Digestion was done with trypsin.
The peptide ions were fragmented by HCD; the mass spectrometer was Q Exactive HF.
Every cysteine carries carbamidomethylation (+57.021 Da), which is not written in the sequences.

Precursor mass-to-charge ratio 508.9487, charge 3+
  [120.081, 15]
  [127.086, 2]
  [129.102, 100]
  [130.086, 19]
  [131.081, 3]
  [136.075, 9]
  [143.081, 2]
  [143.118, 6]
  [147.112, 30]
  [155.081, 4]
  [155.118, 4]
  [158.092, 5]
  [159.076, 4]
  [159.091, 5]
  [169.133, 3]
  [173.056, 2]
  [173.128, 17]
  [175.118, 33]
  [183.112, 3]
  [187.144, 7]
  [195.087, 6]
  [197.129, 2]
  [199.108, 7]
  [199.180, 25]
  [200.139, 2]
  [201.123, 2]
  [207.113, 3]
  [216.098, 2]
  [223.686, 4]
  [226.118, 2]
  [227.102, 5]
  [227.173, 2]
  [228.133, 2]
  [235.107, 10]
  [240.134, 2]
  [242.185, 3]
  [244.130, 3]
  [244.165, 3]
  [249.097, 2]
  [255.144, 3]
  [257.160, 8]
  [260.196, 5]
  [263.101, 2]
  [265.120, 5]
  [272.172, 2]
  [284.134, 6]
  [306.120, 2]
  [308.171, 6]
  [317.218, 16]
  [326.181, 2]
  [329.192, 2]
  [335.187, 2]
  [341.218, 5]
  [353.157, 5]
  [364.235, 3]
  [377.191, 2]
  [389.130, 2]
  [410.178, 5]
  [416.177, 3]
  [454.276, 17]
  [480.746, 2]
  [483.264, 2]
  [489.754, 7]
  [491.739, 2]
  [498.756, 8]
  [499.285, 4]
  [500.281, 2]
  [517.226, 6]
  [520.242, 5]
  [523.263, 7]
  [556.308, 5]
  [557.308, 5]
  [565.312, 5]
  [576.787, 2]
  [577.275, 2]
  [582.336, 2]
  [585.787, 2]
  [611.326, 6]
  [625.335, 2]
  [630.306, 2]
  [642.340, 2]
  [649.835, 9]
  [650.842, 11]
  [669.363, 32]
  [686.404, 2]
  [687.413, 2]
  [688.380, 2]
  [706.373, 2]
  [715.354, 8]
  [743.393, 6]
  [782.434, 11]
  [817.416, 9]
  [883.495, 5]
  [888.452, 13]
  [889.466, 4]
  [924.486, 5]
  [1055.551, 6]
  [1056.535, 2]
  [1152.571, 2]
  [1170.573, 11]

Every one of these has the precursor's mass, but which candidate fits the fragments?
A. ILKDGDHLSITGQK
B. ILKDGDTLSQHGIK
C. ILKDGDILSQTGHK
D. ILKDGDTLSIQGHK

Option B. Match counts for b and y ions: 9 for A, 16 for B, 9 for C and 13 for D.

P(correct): 0.99
Peak assignments:
147.112 → y1
260.196 → y2
317.218 → y3
454.276 → y4
582.336 → y5
669.363 → y6
335.187 → y6++
883.495 → y8
1055.551 → y10
1170.573 → y11
585.787 → y11++
649.835 → y12++
706.373 → y13++
227.173 → b2
642.340 → b6
743.393 → b7
129.102 → y1-H2O
130.086 → y1-NH3
242.185 → y2-H2O
565.312 → y5-NH3
326.181 → y6-H2O++
1152.571 → y11-H2O
576.787 → y11-H2O++
577.275 → y11-NH3++
169.133 → b3-H2O++
199.180 → a2
308.171 → int. HGI
353.157 → int. SQH
389.130 → int. DGDT
410.178 → int. SQHG
416.177 → int. KDGD